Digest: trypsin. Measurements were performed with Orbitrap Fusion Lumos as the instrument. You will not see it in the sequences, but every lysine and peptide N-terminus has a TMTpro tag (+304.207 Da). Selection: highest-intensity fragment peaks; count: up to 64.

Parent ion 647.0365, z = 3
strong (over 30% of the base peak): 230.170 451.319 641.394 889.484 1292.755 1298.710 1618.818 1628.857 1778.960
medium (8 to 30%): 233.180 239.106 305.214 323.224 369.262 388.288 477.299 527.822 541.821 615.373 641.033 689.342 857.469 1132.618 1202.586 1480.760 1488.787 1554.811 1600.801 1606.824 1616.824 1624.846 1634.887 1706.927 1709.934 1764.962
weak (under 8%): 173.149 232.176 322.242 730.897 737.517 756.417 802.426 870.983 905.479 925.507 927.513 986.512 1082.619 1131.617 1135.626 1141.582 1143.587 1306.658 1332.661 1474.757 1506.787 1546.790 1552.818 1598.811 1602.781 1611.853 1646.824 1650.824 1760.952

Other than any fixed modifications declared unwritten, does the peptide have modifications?
Yes. The peptide carries the following: oxidation to kynurenine on W7.

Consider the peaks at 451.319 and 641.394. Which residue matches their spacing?
The difference is 190.075, which corresponds to tryptophan (W) with oxidation to kynurenine, residue mass 190.074.

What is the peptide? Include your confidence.
  KSEETDW(kyn)K (confidence 90%)

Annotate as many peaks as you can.
451.319 (y1), 641.394 (y2), 756.417 (y3), 857.469 (y4), 986.512 (y5), 1202.586 (y7), 737.517 (b1), 369.262 (b1 2+), 477.299 (b3 2+), 541.821 (b4 2+), 1298.710 (b6), 1488.787 (b7), 641.033 (prec-H2O 3+), 305.214 (cleaved tag)